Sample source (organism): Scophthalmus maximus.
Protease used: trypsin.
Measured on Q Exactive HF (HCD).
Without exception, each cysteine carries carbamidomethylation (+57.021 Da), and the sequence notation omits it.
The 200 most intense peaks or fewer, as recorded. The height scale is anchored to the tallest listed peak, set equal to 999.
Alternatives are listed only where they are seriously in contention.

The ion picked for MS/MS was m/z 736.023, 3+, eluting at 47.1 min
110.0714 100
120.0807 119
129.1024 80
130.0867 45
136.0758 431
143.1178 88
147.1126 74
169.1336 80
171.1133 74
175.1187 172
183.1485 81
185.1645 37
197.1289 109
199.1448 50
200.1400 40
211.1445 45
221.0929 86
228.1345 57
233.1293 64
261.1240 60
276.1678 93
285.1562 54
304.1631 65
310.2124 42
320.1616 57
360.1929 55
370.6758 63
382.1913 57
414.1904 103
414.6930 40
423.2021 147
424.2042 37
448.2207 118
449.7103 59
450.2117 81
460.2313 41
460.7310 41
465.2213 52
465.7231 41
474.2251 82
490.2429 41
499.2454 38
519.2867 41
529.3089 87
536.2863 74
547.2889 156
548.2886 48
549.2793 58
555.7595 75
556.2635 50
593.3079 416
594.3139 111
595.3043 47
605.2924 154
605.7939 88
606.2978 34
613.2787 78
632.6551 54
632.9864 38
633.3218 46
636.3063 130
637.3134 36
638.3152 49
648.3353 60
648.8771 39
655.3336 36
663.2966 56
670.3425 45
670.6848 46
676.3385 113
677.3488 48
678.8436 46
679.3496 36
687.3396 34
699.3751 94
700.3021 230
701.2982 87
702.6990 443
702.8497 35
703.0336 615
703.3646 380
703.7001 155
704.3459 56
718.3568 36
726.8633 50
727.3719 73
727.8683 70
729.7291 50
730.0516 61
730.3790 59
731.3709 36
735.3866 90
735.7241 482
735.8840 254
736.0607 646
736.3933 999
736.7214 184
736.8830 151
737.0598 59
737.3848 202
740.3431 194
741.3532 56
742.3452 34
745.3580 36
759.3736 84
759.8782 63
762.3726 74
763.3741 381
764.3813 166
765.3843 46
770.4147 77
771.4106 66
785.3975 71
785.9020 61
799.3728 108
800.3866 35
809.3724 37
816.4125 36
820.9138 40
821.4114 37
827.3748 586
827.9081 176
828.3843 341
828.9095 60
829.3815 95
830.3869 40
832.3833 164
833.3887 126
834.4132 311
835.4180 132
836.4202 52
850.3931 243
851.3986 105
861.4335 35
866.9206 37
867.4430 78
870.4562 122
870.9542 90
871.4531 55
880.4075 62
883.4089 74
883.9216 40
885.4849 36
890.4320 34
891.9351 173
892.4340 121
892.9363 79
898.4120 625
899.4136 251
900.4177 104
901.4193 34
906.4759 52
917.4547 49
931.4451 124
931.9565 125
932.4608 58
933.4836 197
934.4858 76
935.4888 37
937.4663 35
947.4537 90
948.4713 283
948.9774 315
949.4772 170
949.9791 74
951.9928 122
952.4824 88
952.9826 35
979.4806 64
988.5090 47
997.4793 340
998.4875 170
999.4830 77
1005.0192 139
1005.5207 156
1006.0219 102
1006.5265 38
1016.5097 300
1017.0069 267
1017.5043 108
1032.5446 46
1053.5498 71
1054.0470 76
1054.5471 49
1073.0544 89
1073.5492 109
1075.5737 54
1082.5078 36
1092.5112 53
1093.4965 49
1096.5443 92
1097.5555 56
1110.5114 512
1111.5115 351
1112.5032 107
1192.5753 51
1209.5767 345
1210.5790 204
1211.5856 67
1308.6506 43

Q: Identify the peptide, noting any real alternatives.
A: YGVQVTDSPYVVASM(+15.99)GIM(+15.99)TR
ID confidence: confident

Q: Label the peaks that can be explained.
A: 136.08 (immonium Y), 143.12 (VA-CO internal), 171.11 (VA internal), 175.12 (y1), 199.14 (VV internal), 200.14 (VQ-CO internal), 221.09 (b2), 228.13 (VQ internal), 233.13 (PY-CO internal), 261.12 (PY internal), 276.17 (y2), 285.16 (GVQ internal), 320.16 (b3), 360.19 (PYV internal), 370.68 (y6++), 382.19 (y7-CH4SO++), 414.19 (y7++), 414.69 (y7++ iso1), 423.20 (y3), 424.20 (y3 iso1), 448.22 (b4), 449.71 (y8++), 490.24 (y9-H2O++), 499.25 (y9++), 529.31 (y5-CH4SO), 536.29 (y4), 547.29 (b5), 548.29 (b5 iso1), 593.31 (y5), 594.31 (y5 iso1), 648.34 (b6), 678.84 (y12++), 679.35 (y12++ iso1), 740.34 (y6), 741.35 (y6 iso1), 745.36 (b7-H2O), 763.37 (y7-CH4SO), 764.38 (y7-CH4SO iso1), 765.38 (y7-CH4SO iso2), 809.37 (y7-H2O), 827.37 (y7), 828.38 (y7 iso1), 829.38 (y7 iso2), 830.39 (y7 iso3), 832.38 (b8-H2O), 833.39 (b8-H2O iso1), 834.41 (y8-CH4SO), 835.42 (y8-CH4SO iso1), 836.42 (y8-CH4SO iso2), 850.39 (b8), 851.40 (b8 iso1), 880.41 (y8-H2O), 898.41 (y8), 899.41 (y8 iso1), 900.42 (y8 iso2), 901.42 (y8 iso3), 933.48 (y9-CH4SO), 934.49 (y9-CH4SO iso1), 935.49 (y9-CH4SO iso2), 947.45 (b9), 979.48 (y9-H2O), 997.48 (y9), 998.49 (y9 iso1), 999.48 (y9 iso2), 1032.54 (y10-CH4SO), 1092.51 (b10-H2O), 1093.50 (b10-NH3), 1096.54 (y10), 1097.56 (y10 iso1), 1110.51 (b10), 1111.51 (b10 iso1), 1209.58 (b11), 1210.58 (b11 iso1), 1211.59 (b11 iso2), 1308.65 (b12)

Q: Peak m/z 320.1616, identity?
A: The ion observed at m/z 320.1616 is b3. It represents the first 3 residues (YGV), charge 1+.

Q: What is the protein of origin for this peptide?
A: phosphoenolpyruvate carboxykinase (GTP) (T1RKJ4), residues 164 to 183; it is shared, with other genes numbering 3.

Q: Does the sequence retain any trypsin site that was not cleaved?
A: Zero.